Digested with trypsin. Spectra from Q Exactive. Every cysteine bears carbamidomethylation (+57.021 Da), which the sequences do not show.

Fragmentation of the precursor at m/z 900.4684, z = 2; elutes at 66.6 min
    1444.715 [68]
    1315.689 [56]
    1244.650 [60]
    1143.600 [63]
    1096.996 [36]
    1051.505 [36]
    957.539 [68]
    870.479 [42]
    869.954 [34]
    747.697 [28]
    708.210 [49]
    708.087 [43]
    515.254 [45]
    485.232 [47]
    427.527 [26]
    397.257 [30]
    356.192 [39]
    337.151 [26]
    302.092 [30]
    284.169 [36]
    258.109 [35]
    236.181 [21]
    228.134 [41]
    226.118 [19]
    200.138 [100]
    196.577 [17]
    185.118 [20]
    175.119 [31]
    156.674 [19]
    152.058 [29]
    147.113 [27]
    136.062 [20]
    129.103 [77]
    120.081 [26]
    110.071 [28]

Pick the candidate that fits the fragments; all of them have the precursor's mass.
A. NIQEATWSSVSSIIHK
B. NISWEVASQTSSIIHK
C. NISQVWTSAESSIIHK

Option A, NIQEATWSSVSSIIHK.

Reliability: confident
Annotated peaks:
- y1, 147.113
- y2, 284.169
- y3, 397.257
- y9, 957.539
- y10, 1143.600
- y11, 1244.650
- y12, 1315.689
- y13, 1444.715
- b2, 228.134
- b3, 356.192
- b4, 485.232
- y1-H2O, 129.103
- a2, 200.138
- QE internal, 258.109
- imm(H), 110.071